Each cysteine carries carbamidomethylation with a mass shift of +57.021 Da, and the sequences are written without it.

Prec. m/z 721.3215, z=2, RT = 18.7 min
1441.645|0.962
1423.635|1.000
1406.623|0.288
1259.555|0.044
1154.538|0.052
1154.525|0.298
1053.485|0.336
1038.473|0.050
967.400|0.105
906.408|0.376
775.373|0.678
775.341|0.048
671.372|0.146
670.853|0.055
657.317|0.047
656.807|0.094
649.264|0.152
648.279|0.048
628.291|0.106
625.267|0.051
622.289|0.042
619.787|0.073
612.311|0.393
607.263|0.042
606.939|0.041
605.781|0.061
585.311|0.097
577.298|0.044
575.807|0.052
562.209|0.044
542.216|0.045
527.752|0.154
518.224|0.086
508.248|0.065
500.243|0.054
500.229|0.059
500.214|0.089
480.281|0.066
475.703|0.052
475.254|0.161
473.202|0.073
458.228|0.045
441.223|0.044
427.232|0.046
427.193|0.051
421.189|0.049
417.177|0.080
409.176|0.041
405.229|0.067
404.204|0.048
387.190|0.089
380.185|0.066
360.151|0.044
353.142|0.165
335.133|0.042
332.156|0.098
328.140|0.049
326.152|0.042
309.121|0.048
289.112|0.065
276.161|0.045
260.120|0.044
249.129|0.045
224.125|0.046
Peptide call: EGTTFMYHAQEK
Certainty: secure
Not ruled out: none close
Modifications: none
Molecular formula: C63H92N16O21S
Error: -4.1 ppm
Matched intensity: 51%
Bond coverage: 9 of 11
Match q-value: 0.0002
From protein: nitrate reductase (quinone) (narG, Q577B4)
Location: 1159-1170
Observed mass: 1440.628 Da
Annotated peaks: 260.120 -> a3, 387.190 -> y3-NH3, 458.228 -> y4-NH3, 475.254 -> y4, 500.229 -> internal YHAQ, 518.224 -> b5-H2O, 612.311 -> y5, 619.787 -> y10-NH3++, 628.291 -> y10++, 648.279 -> b11++, 649.264 -> b6-H2O, 656.807 -> y11++, 775.373 -> y6, 906.408 -> y7, 967.400 -> b8, 1053.485 -> y8, 1154.525 -> y9, 1441.645 -> precursor

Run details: Source species: Brucella abortus. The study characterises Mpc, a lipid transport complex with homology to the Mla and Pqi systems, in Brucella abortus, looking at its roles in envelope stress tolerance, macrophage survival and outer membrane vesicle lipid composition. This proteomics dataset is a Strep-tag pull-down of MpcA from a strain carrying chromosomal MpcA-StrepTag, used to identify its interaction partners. Recorded for this sample: material: cell lysate; extract: Strep-tag affinity pull-down of MpcA (MagStrep XT beads). Peptides were produced with trypsin as the protease. Which instrument? timsTOF Pro.